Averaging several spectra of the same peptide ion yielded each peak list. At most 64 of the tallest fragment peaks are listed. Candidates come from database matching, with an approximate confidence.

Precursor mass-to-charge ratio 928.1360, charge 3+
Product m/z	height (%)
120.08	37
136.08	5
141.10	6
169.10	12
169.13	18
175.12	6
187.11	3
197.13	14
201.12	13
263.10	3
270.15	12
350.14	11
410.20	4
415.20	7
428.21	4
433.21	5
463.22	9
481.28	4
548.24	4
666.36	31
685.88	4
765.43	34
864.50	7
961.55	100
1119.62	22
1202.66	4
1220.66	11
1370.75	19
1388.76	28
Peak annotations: y(1) +R (175.12), y(6) (666.36), y(7) +V (765.43), y(8) +V (864.50), y(9) +P (961.55), y(9)^2 (481.28), y(11) +GT (1119.62), y(12) +T (1220.66), y(14) +PA (1388.76), b(2) +LS (201.12), b(4) +FD (463.22), y(12)-H2O (1202.66), y(14)-H2O (1370.75), y(14)-H2O^2 (685.88), internal PA-CO (141.10), internal PA (169.10), internal PV-CO (169.13), internal PV (197.13), internal FD (263.10), internal TPA (270.15), internal SFD (350.14), internal PATGT (428.21), internal PSFT (433.21), imm. F (120.08), imm. Y (136.08)
Proposed sequence: LSFDVDGLDPSFTPATGTPVVGGLTYR 0.90
Chemical formula: C126H192N30O41
Calculated mass: 2781.3861 Da
Intensity explained: 96%
Bonds covered: 10 of 26
Source protein: Arginase-1 (ARG1, P05089)
Location: 229-255
Order not shown by the fragments: L1-S2, F3-D4, V5-T13, P14-A15, G17-T18, G22-Y26

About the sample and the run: organism=Homo sapiens. Ion dissociation was performed by HCD.